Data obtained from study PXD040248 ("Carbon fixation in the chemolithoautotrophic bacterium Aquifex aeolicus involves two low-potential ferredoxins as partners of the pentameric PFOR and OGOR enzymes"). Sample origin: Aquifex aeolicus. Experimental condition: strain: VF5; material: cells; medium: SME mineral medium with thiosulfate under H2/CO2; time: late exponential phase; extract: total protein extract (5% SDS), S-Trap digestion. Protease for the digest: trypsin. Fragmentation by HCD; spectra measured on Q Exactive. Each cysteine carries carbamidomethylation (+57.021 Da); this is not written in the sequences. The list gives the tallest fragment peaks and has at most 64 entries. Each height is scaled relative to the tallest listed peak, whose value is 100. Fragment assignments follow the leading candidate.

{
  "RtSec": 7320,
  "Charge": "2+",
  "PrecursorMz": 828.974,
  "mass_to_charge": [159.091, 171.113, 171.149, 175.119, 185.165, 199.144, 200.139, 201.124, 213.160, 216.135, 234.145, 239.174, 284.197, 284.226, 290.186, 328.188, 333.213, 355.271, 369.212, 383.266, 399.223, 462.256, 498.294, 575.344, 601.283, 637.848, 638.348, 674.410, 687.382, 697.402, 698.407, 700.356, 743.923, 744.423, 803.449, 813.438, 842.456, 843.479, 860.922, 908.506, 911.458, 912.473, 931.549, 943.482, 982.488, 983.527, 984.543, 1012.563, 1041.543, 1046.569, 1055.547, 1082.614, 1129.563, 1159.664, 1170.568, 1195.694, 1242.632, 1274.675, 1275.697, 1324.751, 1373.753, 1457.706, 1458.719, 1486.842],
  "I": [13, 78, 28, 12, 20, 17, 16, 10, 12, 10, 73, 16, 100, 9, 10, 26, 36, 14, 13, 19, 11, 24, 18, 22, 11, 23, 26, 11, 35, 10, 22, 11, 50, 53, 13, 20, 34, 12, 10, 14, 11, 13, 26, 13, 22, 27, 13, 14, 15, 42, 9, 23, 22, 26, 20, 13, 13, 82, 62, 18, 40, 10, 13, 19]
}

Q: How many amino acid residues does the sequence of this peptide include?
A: The peptide has 15 residues.

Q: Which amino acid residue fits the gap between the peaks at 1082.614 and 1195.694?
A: Peak-to-peak difference 113.080; matches leucine or isoleucine (L/I), residue mass 113.084.

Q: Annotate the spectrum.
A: 234.145 y2 +SK, 333.213 y3 +V, 462.256 y4 +E, 575.344 y5 +I, 674.410 y6 +V, 803.449 y7 +E, 931.549 y8 +K, 1046.569 y9 +D, 1159.664 y10 +I, 1274.675 y11 +D, 637.848 y11^2, 1373.753 y12 +V, 687.382 y12^2, 1486.842 y13 +L, 743.923 y13^2, 171.113 b2 +AV, 284.197 b3 +L, 383.266 b4 +V, 498.294 b5 +D, 983.527 b9, 1082.614 b10 +V, 1195.694 b11 +I, 1324.751 b12 +E, 216.135 y2-H2O, 355.271 a4, 185.165 int VL-CO, 213.160 int VL, 328.188 int LVD, 638.348 y11^2 M+1, 744.423 y13^2 M+1

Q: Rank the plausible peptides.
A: AVLVDIDKEVIEVSK
Estimated confidence: 99%

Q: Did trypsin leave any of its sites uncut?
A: The peptide has 1, after K8.